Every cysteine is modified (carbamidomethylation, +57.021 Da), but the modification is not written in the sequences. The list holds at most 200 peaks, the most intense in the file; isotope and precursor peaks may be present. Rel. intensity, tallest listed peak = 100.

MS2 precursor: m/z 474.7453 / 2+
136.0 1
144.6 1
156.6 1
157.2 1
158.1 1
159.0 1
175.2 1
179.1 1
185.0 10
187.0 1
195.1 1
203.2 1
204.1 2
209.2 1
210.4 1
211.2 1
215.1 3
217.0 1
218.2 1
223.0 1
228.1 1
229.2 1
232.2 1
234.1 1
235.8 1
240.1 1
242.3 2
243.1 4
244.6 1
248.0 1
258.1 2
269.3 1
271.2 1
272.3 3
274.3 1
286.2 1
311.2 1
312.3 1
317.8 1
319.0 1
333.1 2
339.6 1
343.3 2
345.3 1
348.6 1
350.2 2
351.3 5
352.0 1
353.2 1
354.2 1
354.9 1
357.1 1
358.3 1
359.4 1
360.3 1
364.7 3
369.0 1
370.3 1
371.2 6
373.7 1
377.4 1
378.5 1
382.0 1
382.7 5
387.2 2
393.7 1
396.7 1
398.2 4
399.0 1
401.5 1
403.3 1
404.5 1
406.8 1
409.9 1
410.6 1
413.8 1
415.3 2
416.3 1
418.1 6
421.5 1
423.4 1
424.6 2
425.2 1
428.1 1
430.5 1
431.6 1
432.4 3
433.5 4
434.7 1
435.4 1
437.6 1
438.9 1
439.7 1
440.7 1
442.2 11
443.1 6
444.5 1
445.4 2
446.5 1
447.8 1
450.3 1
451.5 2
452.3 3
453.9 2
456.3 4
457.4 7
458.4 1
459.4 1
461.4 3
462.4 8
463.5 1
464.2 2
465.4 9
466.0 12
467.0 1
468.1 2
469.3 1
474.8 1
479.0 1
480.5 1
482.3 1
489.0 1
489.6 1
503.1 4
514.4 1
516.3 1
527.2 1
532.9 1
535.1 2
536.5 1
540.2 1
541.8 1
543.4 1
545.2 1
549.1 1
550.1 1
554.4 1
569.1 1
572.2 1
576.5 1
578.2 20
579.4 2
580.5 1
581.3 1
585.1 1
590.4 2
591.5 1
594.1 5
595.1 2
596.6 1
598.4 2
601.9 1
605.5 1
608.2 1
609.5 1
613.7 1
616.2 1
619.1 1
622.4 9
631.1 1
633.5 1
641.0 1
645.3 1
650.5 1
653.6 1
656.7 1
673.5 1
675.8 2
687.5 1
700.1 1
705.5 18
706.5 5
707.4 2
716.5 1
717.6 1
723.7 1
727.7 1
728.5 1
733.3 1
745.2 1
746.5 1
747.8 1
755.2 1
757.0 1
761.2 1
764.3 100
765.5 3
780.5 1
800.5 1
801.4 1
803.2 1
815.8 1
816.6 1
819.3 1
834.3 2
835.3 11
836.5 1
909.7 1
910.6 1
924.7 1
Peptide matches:
  IAGEVQM[+15.9949]GK | very strong, 99%
Explained intensity: 45%; Bonds covered: 5 of 8; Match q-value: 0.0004; Observed mass: 947.476 Da
Peak assignments: 185.0 [b2] | 204.1 [y2] | 333.1 [y3-H2O] | 351.3 [y3] | 371.2 [b4] | 382.7 [y7++] | 418.1 [y8++] | 442.2 [a5] | 452.3 [b5-H2O] | 466.0 [parent-H2O++] | 578.2 [y5] | 579.4 [y5 13C] | 764.3 [y7] | 835.3 [y8] | 836.5 [y8 13C]

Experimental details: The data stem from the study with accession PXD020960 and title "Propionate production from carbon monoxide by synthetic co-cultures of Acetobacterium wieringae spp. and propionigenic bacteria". Organisms in this study: Acetobacterium wieringae and Anaerotignum neopropionicum DSM 3847. Conditions of this sample: strain: Acetobacterium wieringae strain JM + Anaerotignum neopropionicum DSM 3847; material: cell pellet; treatment: carbon monoxide with 20 mM acetate; medium: basal medium with 1 mM formate, 0.1 g/L yeast extract, 20 mM acetate, CO/N2/CO2 (50:30:20) headspace; time: day 4; extract: SDS lysate, in-gel trypsin digest; fraction: gel slice 2. For digestion, trypsin was used. Recorded with CID fragmentation (instrument: LTQ Orbitrap). The fragment scans are low resolution (about ±0.5 m/z).